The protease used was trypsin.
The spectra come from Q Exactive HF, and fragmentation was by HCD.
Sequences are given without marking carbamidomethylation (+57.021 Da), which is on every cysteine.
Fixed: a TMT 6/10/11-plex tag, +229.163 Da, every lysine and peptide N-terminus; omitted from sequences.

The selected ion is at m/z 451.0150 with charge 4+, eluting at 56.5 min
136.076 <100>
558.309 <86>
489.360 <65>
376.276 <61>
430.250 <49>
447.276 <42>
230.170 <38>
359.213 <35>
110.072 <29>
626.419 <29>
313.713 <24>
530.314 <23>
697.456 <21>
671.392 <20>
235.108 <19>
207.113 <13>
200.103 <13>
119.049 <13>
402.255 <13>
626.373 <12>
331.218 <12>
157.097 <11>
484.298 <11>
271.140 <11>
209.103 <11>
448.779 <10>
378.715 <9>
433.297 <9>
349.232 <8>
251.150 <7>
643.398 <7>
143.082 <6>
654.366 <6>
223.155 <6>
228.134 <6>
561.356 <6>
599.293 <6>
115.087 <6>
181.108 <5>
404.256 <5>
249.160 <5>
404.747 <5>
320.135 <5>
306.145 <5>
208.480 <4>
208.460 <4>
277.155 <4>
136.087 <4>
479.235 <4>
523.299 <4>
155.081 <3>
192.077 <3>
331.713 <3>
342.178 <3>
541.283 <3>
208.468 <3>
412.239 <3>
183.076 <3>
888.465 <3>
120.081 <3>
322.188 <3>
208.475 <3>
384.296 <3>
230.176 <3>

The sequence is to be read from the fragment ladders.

A precursor at m/z 451.0150 with charge 4+ means a neutral mass of 1800.031 Da.

y fragments, read from the C-terminus, starting with one water and one proton (19.018):
y1 376.276: +357.258 = K(+229.16)
y2 489.360: +113.084 = L/I
y3 626.419: +137.059 = H
y4 697.456: +71.037 = A
From the end of the y ladder to the whole peptide (MH+): 1103.58 = a gap, not read here

b ladder, starting at 1.007 for a proton, read from the N-terminus:
b1 359.213: +358.206 = E with the terminal +229.16
b2 430.250: +71.037 = A
b3 558.309: +128.059 = Q
b4 671.392: +113.083 = L/I

Between the cleavages of b 671.392 and y 697.456, by the precursor mass: 433.20 = a gap, not read here

These singly charged ions give only part of the sequence: EAQL{433.20}AHLK. Any L could be I.

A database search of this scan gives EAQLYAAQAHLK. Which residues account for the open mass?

YAAQ accounts for the 433.20 gap (calc. 433.196).
Its calculated mass is 1800.030 Da, and the precursor gives 1800.031.

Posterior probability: 99%
Fragment ions:
imm H 110.072
internal-AA-CO 115.087
imm Y 136.076
internal-AA 143.082
internal-AH-CO 181.108
internal-AQ 200.103
internal-YA-CO 207.113
internal-AH 209.103
internal-HL-CO 223.155
whole tag 230.170
internal-YA 235.108
internal-LY-CO 249.160
internal-HL 251.150
internal-AAQ 271.140
internal-LY 277.155
internal-YAA 306.145
y3²⁺ 313.713
internal-AHL 322.188
a1 331.218
internal-AAQA 342.178
y4²⁺ 349.232
b1 359.213
y1 376.276
a2 402.255
y5-NH3²⁺ 404.747
b2-H2O 412.239
b2 430.250
y6²⁺ 448.779
y7²⁺ 484.298
y2 489.360
a3 530.314
b3-NH3 541.283
b3 558.309
y3 626.419
a4 643.398
b4-NH3 654.366
b4 671.392
y4 697.456
b6-NH3 888.465